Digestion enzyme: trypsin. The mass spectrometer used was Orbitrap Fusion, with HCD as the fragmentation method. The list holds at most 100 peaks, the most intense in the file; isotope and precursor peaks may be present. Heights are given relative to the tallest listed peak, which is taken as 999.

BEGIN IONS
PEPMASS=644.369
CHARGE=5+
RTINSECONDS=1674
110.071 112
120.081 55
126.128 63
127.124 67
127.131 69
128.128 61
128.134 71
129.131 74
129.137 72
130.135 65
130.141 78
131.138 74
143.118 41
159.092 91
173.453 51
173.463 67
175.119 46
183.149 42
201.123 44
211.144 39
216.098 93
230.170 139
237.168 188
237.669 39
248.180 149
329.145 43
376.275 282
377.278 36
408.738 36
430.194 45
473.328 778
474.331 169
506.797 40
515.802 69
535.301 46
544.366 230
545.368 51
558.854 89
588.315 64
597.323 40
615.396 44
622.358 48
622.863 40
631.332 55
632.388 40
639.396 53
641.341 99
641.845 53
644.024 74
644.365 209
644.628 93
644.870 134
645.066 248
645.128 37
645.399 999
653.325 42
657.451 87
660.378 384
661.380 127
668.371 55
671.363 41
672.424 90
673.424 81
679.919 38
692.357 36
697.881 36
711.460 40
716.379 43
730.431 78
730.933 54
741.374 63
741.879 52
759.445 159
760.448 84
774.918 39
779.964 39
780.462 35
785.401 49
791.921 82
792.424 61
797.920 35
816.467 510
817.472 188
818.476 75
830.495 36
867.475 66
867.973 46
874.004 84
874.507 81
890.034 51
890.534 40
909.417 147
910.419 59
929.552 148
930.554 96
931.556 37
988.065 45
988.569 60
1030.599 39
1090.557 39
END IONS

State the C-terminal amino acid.
Lysine (K).

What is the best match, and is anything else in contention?
[+229.1629]-ISTEVGITNVDLSTVDK[+229.1629]DQSIAPK[+229.1629]
Conf.: high
Alternative assignments: none in contention

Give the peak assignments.
y2	473.328
b6	816.467
b4	660.378
y1	376.275
y3	544.366
p(5+)	644.365
y2(2+)	237.168
b6+i	817.472
y2+i	474.331
b5	759.445
b7	929.552
cleaved tag	230.170
b4+i	661.380
b7+i	930.554
internal TN	216.098
y4	657.451
y12(2+)	874.004
b5+i	760.448
y12(2+)+i	874.507
reporter ion	130.141
y9(2+)	730.431
b6+2i	818.476
reporter ion	129.131
reporter ion	131.138
reporter ion	129.137
reporter ion	128.134
reporter ion	127.131
reporter ion	127.124
reporter ion	130.135
internal DK[+229.1629]D	588.315
reporter ion	126.128
reporter ion	128.128
y14(2+)+i	988.569
y9(2+)+i	730.933
y3+i	545.368
internal TNVD	430.194
y14(2+)	988.065
internal LS	201.123
internal NVD	329.145
internal DK[+229.1629]DQ	716.379
b8	1030.599
y10(2+)	779.964
y2(2+)+i	237.669
b7+2i	931.556
y11(2+)	830.495
y1+i	377.278
y10(2+)+i	780.462

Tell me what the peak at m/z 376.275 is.
The ion y1 accounts for m/z 376.275: the last residue (K), charge 1+.